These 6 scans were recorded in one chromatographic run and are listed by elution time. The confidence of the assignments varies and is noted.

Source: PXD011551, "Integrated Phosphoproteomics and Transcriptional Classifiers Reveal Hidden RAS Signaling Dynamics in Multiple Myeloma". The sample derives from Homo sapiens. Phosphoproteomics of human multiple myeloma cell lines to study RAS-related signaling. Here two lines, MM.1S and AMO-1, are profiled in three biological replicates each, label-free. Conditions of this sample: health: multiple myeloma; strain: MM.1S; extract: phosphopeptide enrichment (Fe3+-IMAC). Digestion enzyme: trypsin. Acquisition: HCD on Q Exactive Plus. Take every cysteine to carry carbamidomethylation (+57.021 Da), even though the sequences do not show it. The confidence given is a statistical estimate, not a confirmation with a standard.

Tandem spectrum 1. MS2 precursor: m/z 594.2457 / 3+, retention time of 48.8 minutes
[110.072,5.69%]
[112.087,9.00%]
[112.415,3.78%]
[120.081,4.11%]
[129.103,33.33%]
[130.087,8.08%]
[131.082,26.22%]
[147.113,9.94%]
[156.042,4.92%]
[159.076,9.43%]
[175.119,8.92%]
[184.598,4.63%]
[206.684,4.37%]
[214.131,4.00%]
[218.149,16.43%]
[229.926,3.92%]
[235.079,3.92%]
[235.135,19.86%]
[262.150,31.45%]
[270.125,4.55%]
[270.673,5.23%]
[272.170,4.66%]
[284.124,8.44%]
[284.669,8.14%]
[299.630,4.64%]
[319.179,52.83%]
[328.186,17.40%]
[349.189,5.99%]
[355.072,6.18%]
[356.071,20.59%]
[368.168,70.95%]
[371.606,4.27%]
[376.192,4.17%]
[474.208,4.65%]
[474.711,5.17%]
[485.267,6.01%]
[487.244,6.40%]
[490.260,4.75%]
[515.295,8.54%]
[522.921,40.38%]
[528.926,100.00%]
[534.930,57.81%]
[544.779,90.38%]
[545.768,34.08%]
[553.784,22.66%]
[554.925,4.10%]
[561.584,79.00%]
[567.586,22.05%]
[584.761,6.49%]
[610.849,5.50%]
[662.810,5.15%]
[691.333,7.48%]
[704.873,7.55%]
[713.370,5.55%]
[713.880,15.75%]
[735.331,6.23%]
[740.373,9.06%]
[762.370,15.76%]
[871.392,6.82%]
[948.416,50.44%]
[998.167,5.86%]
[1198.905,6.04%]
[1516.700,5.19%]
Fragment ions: 175.119: y1 +R, 262.150: y2 +S, 490.260: y4 +VE, 691.333: y6 +SN, 948.416: y8 +PC, 474.711: y8++, 284.124: b4++, 235.135: b4-H3PO4++, 284.669: b5-H3PO4++, 735.331: b6-H3PO4, 368.168: b6-H3PO4++, 561.584: p-H3PO4+++, 112.087: Imm-R-NH3
Ranking:
* RSRS(ph)VS(ph)PCSNVESR (prob. 70%)
* RS(ph)RSVS(ph)PCSNVESR (prob. 30%)
The site of the modification is ambiguous.

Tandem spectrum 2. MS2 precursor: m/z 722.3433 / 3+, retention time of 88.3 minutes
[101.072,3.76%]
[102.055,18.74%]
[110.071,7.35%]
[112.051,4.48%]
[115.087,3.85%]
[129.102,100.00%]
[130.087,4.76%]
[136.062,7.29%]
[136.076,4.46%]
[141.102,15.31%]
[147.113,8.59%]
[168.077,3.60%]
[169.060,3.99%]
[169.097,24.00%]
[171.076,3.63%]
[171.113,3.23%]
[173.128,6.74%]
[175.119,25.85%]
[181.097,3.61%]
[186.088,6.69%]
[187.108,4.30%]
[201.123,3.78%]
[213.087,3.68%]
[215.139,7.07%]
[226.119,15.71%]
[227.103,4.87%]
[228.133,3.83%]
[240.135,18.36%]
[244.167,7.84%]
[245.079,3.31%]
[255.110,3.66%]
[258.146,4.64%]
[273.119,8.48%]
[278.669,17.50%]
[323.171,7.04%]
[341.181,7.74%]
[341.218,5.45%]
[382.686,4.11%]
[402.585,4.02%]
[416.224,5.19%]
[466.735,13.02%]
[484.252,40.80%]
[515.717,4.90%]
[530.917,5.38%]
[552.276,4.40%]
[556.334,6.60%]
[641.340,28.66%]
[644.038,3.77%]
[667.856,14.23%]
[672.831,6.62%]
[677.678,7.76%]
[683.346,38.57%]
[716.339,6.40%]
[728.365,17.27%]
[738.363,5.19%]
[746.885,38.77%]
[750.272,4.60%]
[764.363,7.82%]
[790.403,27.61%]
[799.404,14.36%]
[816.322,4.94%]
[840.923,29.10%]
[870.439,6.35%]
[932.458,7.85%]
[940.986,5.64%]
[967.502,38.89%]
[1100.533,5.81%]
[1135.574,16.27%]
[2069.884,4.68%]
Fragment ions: 175.119: y1 +R, 416.224: y4 +PGS, 641.340: y6 +PQ, 728.365: y7 +S, 799.404: y8 +A, 870.439: y9 +A, 967.502: y10 +P, 484.252: y10++, 1135.574: y12 +PA, 515.717: b10++, 181.097: b2-H3PO4, 764.363: b8-H3PO4, 382.686: b8-H3PO4++, 932.458: b10-H3PO4, 466.735: b10-H3PO4++, 1100.533: b12-H3PO4, 716.339: p-H2O+++, 240.135: internal APA, 323.171: internal PQP, 552.276: internal PAASPQ, 101.072: Imm-Q
Ranking:
* T(ph)PADRGPSPAPAPAASPQPGSR (prob. 65%)
* TPADRGPS(ph)PAPAPAASPQPGSR (prob. 25%)
The site of the modification is ambiguous.

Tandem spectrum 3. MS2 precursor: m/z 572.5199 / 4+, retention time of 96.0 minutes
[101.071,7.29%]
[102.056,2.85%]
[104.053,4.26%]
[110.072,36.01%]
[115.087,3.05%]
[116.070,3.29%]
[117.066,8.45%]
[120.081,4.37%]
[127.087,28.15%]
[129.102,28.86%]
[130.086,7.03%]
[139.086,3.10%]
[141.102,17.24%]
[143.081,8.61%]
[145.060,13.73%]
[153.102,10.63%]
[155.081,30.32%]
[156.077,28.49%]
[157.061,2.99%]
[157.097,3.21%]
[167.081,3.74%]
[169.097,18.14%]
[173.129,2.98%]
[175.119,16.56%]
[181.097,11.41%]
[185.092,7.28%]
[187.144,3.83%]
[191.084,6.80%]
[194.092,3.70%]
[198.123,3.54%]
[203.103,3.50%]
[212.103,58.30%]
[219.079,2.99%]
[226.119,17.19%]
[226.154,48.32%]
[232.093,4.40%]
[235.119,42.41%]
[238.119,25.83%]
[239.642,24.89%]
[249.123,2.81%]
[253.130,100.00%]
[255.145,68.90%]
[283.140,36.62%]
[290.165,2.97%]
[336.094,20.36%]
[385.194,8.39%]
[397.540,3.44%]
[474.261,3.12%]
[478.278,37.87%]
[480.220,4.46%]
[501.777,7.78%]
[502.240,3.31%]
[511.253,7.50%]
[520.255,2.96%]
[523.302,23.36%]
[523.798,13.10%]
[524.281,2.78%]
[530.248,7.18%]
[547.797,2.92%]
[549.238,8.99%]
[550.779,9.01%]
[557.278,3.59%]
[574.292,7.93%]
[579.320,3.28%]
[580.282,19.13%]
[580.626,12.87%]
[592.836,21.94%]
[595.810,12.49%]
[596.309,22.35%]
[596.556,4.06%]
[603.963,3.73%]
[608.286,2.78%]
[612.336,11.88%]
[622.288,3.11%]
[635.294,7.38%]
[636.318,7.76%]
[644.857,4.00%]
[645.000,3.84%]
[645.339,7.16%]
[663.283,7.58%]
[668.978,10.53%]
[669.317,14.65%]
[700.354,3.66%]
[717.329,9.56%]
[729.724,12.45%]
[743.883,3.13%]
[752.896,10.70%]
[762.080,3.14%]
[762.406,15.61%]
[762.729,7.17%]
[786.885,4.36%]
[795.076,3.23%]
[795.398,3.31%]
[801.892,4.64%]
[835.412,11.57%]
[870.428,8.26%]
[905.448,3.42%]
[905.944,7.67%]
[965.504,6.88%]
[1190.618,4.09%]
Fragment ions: 156.077: y1 +H, 253.130: y2 +P, 478.278: y4 +PK, 239.642: y4++, 579.320: y5 +T, 290.165: y5++, 795.398: y7 +DT, 965.504: y9 +GL, 1190.618: y11 +PQ, 595.810: y11++, 397.540: y11+++, 786.885: y15++, 835.412: y16++ +P, 557.278: y16+++, 668.978: y19+++ +PAS(ph), 155.081: b2 +GP, 212.103: b3 +G, 283.140: b4 +A, 235.119: y2-H2O, 905.448: y18-H3PO4++, 194.092: b3-H2O, 520.255: b7-H3PO4, 127.087: a2, 255.145: a4, 226.119: internal PGA, 336.094: internal PAS(ph), 480.220: internal PSASH, 511.253: internal PQGLD, 101.071: Imm-Q, 110.072: Imm-H, 669.317: y19+++ 13C
Ranking:
* GPGAPAS(ph)PSASHPQGLDTTPKPH (prob. 98%)

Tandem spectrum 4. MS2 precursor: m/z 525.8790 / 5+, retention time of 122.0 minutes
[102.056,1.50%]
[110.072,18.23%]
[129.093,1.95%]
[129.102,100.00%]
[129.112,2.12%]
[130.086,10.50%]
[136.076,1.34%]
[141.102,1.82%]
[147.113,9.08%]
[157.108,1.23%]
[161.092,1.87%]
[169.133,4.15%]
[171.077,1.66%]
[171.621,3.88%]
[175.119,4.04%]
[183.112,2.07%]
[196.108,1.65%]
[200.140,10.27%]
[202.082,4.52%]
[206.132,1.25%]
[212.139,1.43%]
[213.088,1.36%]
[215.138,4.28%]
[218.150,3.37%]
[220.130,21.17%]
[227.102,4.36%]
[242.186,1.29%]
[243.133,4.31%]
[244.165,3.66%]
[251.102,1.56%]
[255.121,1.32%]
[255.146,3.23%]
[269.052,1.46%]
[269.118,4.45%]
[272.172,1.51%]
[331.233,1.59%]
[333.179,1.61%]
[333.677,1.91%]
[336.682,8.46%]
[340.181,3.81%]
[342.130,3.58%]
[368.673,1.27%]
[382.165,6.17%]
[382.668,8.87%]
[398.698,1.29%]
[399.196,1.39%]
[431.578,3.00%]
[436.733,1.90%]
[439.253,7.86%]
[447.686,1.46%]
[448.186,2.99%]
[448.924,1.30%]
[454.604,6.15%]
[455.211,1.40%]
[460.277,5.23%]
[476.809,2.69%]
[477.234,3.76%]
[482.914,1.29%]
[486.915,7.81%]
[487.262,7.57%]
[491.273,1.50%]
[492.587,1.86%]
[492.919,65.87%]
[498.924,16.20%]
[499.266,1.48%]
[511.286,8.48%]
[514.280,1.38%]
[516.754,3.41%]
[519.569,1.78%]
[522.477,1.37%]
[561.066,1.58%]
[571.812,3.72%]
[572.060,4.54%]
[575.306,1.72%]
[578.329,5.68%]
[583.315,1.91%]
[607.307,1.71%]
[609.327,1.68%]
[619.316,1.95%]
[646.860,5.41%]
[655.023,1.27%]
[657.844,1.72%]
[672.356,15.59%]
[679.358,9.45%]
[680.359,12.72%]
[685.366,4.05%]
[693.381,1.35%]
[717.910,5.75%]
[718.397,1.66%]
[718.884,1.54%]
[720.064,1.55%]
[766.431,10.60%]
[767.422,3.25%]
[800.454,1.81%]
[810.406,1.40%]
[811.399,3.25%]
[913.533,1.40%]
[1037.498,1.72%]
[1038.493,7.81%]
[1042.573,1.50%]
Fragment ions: 147.113: y1 +K, 218.150: y2 +A, 331.233: y3 +L, 460.277: y4 +E, 575.306: y5 +D, 672.356: y6 +P, 336.682: y6++, 800.454: y7 +K, 913.533: y8 +I, 1042.573: y9 +E, 578.329: y10++ +L, 646.860: y11++ +H, 431.578: y11+++, 717.910: y13++ +AA, 766.431: y14++ +P, 511.286: y14+++, 200.140: b2 +AK, 129.102: y1-H2O, 130.086: y1-NH3, 183.112: b2-NH3, 522.477: p-NH3^5, 342.130: internal PDE, 455.211: internal PDEL, 619.316: internal PAAHLE, 102.056: Imm-E, 110.072: Imm-H
Ranking:
* AKTSPVKSNT(ph)PAAHLEIKPDELAK (prob. 45%)
* AKTS(ph)PVKSNTPAAHLEIKPDELAK (prob. 35%)
* AKTSPVKS(ph)NTPAAHLEIKPDELAK (prob. 10%)
* AKT(ph)SPVKSNTPAAHLEIKPDELAK (prob. 5%)
The site of the modification is ambiguous.

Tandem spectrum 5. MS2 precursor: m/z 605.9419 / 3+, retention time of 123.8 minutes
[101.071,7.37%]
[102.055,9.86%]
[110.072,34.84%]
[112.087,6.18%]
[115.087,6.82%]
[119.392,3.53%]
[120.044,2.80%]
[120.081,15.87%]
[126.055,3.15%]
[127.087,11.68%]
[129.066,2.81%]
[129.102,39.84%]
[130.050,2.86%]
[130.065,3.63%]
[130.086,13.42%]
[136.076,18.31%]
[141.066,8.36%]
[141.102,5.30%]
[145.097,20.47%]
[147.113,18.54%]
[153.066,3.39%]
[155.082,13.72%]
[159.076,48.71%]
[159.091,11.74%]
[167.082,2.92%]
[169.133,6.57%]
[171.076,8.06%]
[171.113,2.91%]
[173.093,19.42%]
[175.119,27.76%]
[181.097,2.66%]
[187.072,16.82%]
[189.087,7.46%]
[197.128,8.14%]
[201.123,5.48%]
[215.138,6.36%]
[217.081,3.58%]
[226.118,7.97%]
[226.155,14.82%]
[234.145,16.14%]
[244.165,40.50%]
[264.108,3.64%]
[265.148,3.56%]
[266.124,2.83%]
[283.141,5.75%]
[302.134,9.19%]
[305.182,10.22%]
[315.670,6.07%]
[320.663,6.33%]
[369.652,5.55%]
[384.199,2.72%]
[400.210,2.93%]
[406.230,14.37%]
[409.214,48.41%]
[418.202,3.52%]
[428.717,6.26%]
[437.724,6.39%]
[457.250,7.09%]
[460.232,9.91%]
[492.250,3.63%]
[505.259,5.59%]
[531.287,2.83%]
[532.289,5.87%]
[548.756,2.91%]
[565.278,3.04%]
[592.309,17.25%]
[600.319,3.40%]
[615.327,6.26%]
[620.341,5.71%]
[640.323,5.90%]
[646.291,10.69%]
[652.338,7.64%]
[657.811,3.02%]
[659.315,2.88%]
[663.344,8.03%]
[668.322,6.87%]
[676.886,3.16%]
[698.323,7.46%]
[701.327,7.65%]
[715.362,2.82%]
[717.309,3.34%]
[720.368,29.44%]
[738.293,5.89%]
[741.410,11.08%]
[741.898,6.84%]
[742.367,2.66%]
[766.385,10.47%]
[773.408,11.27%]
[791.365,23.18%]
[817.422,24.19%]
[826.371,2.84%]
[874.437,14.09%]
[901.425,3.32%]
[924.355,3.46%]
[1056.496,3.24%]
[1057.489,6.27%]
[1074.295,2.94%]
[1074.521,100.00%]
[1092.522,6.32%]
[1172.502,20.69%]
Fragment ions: 147.113: y1 +K, 234.145: y2 +S, 305.182: y3 +A, 406.230: y4 +T, 592.309: y5 +W, 663.344: y6 +A, 720.368: y7 +G, 817.422: y8 +P, 409.214: y8++, 874.437: y9 +G, 437.724: y9++, 717.309: y14++, 187.072: b2 +DA, 129.102: y1-H2O, 130.086: y1-NH3, 400.210: y8-H2O++, 428.717: y9-H2O++, 668.322: y14-H3PO4++, 766.385: y16-H3PO4++, 646.291: b7-H3PO4, 924.355: b9-H2O, 901.425: b10-H3PO4, 159.076: a2, 226.118: internal PGA, 283.141: internal GPGA, 110.072: Imm-H, 159.091: Imm-W
Ranking:
* DAPVHGS(ph)PTGPGAWTASK (prob. 99%)

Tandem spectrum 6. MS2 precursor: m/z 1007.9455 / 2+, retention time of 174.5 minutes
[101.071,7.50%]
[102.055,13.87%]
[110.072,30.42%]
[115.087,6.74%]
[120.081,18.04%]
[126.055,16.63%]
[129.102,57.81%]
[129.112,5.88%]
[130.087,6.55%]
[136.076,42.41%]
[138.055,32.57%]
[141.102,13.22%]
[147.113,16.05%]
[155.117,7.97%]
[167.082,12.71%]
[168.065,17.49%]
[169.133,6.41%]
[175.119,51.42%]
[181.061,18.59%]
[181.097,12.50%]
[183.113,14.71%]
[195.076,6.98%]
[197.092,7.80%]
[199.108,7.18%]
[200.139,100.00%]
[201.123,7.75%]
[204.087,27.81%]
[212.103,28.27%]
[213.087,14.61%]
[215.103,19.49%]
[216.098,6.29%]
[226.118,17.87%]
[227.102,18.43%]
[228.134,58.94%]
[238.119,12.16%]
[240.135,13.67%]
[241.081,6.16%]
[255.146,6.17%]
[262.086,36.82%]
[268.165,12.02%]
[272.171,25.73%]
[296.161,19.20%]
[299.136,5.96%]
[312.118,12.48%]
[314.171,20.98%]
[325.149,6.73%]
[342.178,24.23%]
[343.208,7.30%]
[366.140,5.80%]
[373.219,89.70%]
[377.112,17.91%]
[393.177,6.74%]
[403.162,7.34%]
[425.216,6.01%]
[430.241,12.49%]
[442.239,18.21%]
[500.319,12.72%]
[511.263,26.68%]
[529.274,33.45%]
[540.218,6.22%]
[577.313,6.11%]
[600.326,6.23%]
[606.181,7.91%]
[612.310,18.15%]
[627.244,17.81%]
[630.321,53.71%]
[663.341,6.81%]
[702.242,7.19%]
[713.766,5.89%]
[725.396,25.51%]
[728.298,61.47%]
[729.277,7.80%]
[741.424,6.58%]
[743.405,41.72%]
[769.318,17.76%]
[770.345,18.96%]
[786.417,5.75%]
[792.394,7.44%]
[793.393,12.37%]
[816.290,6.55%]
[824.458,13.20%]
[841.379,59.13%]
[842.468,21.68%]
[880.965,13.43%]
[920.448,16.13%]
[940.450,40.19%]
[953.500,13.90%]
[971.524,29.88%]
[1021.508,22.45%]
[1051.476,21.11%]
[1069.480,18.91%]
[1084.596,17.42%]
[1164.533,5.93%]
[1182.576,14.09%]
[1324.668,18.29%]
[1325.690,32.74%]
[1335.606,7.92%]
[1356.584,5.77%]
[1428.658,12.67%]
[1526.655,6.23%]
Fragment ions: 175.119: y1 +R, 373.219: y3 +PT, 540.218: y4 +S(ph), 627.244: y5 +S, 728.298: y6 +T, 841.379: y7 +L, 940.450: y8 +V, 1069.480: y9 +E, 1182.576: y10 +L, 228.134: b2 +NI, 342.178: b3 +N, 442.239: y4-H3PO4, 529.274: y5-H3PO4, 630.321: y6-H3PO4, 743.405: y7-H3PO4, 842.468: y8-H3PO4, 971.524: y9-H3PO4, 1051.476: y9-H2O, 1084.596: y10-H3PO4, 325.149: b3-NH3, 425.216: b4-CH4SO, 816.290: b7-NH3, 200.139: a2, 181.097: internal PT-H2O, 199.108: internal PT, 262.086: internal NM(ox), 377.112: internal NM(ox)D, 102.055: Imm-E
Ranking:
* NINM(ox)DNDLEVLTSS(ph)PTR (prob. 98%)